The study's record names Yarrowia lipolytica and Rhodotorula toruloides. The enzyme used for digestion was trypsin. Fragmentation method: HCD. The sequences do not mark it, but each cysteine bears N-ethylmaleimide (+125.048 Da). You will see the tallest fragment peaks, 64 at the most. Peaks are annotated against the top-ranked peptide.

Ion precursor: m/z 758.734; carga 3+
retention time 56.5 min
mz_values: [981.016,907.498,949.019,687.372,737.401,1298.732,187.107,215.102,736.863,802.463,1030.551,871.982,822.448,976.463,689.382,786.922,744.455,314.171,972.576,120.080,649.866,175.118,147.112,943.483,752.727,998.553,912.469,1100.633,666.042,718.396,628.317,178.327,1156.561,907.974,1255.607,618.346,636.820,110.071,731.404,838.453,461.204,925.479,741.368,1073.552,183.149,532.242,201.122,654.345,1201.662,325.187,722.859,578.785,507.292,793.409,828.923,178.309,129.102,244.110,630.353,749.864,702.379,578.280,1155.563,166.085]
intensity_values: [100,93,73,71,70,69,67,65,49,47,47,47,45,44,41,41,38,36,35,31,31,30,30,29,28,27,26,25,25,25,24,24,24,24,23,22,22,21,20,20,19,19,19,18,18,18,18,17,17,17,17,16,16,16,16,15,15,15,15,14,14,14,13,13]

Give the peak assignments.
147.11 y1; 618.35 y6; 689.38 y7; 802.46 y8; 972.58 y10; 1100.63 y11; 1201.66 y12; 1298.73 y13; 649.87 y13^2+; 718.40 y14^2+; 786.92 y15^2+; 822.45 y16^2+; 871.98 y17^2+; 907.50 y18^2+; 981.02 y19^2+; 654.35 y19^3+; 1030.55 y20^2+; 687.37 y20^3+; 215.10 b2; 314.17 b3; 461.20 b4; 532.24 b5; 976.46 b9; 736.86 b14^2+; 793.41 b15^2+; 828.92 b16^2+; 907.97 b18^2+; 943.48 b19^2+; 129.10 y1-H2O; 949.02 y19-CH4SO^2+; 998.55 y20-CH4SO^2+; 912.47 b9-CH4SO; 1156.56 b11-H2O; 578.79 b11-H2O^2+; 187.11 a2; 737.40 parent-CH4SO^3+; 752.73 parent-H2O^3+; 110.07 immonium H

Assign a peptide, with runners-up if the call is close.
DVVM(ox)AVAHHPTQGILATGALEK [high, 99%]